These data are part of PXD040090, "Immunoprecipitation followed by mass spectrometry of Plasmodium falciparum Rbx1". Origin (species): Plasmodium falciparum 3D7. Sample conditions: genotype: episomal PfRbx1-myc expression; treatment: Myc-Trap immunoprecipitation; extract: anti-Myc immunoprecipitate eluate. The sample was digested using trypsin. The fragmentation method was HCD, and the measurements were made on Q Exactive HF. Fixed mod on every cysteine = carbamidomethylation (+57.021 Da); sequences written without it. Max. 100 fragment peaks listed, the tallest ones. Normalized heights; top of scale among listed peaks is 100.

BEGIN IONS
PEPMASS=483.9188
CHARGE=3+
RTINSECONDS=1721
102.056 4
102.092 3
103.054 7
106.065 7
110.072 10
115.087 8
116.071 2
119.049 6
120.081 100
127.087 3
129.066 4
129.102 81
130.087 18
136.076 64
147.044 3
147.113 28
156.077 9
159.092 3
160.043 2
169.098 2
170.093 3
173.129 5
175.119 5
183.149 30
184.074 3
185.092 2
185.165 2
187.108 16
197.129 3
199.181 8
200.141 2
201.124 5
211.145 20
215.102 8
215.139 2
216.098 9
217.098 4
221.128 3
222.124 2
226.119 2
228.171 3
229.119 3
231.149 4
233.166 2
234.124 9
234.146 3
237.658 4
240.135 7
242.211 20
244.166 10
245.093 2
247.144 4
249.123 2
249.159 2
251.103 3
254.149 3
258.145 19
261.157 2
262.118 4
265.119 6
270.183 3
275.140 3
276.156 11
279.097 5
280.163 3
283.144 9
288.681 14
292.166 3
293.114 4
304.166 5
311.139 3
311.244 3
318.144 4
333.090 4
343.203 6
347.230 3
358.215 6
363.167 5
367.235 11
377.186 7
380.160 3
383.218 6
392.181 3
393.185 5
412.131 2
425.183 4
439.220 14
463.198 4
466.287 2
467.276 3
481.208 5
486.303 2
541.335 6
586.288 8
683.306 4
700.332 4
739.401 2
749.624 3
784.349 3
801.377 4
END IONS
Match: YKPLFTNFYEK
Reliability: 99%
Chemical formula: C72H100N14O18 | Error: +0.4 ppm | Share of listed intensity explained: 47% | Bonds covered: 7 of 10 | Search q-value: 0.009 | Protein: isoleucine--tRNA ligase (PF3D7_1332900, Q8IDZ9) | Location: 465-475 | Measured neutral mass: 1448.735 Da | Residues the ladder does not order: Y1-K2, P3-F5
Explained peaks: 147.11 [y1+]; 276.16 [y2+]; 439.22 [y3+]; 586.29 [y4+]; 700.33 [y5+]; 801.38 [y6+]; 292.17 [b2+]; 129.10 [y1-H2O+]; 130.09 [y1-NH3+]; 258.15 [y2-H2O+]; 683.31 [y5-NH3+]; 784.35 [y6-NH3+]; 275.14 [b2-NH3+]; 358.22 [internal-PLF]; 363.17 [internal-FTN]; 425.18 [internal-NFY]; 102.06 [imm E]; 120.08 [imm F]; 136.08 [imm Y]